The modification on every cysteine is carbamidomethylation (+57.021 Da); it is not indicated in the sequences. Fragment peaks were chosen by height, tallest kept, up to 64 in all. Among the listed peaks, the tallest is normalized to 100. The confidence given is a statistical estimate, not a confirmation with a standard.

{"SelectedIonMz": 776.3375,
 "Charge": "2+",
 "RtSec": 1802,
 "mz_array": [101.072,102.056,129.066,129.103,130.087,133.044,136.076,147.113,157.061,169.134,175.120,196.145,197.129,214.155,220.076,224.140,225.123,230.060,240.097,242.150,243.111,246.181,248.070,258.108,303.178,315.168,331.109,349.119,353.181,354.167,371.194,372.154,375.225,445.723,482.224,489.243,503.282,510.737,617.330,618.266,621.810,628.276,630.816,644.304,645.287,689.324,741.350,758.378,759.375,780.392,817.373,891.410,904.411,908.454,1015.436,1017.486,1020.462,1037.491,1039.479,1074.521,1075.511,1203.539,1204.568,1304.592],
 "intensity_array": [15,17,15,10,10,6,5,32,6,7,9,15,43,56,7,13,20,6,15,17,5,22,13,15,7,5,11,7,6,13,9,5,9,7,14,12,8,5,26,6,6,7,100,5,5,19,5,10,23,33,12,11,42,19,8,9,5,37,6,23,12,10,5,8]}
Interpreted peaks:
y_1+	175.120
y_2+	303.178
y_4+	489.243
y_6+	689.324
y_7+	817.373
y_8+	904.411
y_9+	1017.486
y_10+	1074.521
y_12+	1304.592
b_2+	248.070
b_3+	349.119
y_12-NH3++	644.304
b_2-H2O+	230.060
b_3-H2O+	331.109
a_1+	133.044
a_2+	220.076
internal-AEG-H2O	240.097
internal-AEG	258.108
immonium Q	101.072
immonium E	102.056
First choice: CSTEGLSQAEGEQR [confident]
Chemical formula: C59H98N20O27S; Error: -1.7 ppm; Intensity explained: 27%; Bonds covered: 10 of 13; Observed mass: 1550.660 Da; Order not shown by the fragments: C1-S2, A9-E10, G11-E12

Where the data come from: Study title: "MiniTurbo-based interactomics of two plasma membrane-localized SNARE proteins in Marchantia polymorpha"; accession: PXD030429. The sample was sourced from Marchantia polymorpha. Peptides were produced with trypsin as the protease. Measured on Q Exactive (HCD).